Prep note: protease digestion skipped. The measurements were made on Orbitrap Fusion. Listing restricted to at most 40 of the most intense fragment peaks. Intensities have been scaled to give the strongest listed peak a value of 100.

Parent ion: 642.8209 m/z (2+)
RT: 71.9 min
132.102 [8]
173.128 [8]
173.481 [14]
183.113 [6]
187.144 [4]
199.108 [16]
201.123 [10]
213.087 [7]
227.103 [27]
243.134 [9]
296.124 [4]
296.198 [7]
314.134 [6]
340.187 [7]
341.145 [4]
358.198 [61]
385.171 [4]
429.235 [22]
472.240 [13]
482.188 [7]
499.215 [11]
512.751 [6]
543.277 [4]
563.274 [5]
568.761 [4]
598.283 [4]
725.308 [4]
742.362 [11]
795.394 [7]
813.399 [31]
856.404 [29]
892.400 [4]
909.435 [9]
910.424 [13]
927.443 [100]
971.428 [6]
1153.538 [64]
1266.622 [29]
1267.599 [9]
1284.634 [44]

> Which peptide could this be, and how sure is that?
* VTLDPDTANPEL | 99%

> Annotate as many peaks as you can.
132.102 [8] [y_1+]
173.128 [8] [a_2+]
173.481 [14] [unknown]
183.113 [6] [b_2-H2O+]
187.144 [4] [unknown]
199.108 [16] [int. PE-CO]
201.123 [10] [b_2+]
213.087 [7] [int. DP]
227.103 [27] [int. PE]
243.134 [9] [y_2-H2O+]
296.124 [4] [int. PDT-H2O]
296.198 [7] [b_3-H2O+]
314.134 [6] [int. PDT]
340.187 [7] [y_3-H2O+]
341.145 [4] [int. NPE]
358.198 [61] [y_3+]
385.171 [4] [int. PDTA]
429.235 [22] [b_4+]
472.240 [13] [y_4+]
482.188 [7] [unknown]
499.215 [11] [int. PDTAN]
512.751 [6] [unknown]
543.277 [4] [y_5+]
563.274 [5] [unknown]
568.761 [4] [unknown]
598.283 [4] [unknown]
725.308 [4] [unknown]
742.362 [11] [b_7+]
795.394 [7] [b_8-H2O+]
813.399 [31] [b_8+]
856.404 [29] [y_8+]
892.400 [4] [unknown]
909.435 [9] [b_9-H2O+]
910.424 [13] [b_9-NH3+]
927.443 [100] [b_9+]
971.428 [6] [y_9+]
1153.538 [64] [b_11+]
1266.622 [29] [unknown]
1267.599 [9] [unknown]
1284.634 [44] [precursor+]

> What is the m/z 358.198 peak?
mz=358.198; ion=y_3+; description=the last 3 residues (PEL), charge 1+